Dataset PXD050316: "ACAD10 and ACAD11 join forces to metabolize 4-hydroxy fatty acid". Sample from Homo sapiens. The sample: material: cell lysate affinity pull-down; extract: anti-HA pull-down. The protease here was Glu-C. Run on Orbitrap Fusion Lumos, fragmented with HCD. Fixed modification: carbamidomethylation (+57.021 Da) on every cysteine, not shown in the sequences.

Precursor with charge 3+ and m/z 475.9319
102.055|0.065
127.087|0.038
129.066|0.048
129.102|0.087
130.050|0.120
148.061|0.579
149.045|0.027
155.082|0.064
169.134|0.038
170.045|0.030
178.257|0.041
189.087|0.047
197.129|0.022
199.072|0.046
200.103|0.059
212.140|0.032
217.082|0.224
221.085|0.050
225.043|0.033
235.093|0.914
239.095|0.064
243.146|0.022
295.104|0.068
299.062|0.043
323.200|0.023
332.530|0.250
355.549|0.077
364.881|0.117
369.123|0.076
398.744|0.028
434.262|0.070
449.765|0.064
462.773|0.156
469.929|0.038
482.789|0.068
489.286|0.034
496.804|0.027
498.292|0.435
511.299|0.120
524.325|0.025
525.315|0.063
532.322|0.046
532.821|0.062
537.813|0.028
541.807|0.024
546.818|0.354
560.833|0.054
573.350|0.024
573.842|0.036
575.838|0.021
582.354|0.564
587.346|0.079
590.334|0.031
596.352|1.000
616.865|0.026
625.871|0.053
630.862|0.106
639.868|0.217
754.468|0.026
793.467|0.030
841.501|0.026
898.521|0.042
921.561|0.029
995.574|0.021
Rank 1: AGAAKRKASGPPVSE (high, 99%)
Chemical formula: C60H104N20O20
Calculated monoisotopic mass: 1424.7736 Da
Share of listed intensity explained: 63%
Bond coverage: 9 of 14
Source protein: Histone H1.4 (H1-4, P10412)
Peptide ends: one end was not made by the enzyme
Labelled peaks: 148.06 is y1, 235.09 is y2, 129.07 is b2, 200.10 is b3, 754.47 is b8, 841.50 is b9, 898.52 is b10, 449.77 is b10++, 995.57 is b11, 498.29 is b11++, 546.82 is b12++, 596.35 is b13++, 639.87 is b14++, 130.05 is y1-H2O, 217.08 is y2-H2O, 489.29 is b11-H2O++, 537.81 is b12-H2O++, 587.35 is b13-H2O++, 630.86 is b14-H2O++, 469.93 is precursor-H2O+++, 127.09 is int(GP-CO), 155.08 is int(GP), 169.13 is int(PV-CO), 197.13 is int(PV), 102.06 is imm. E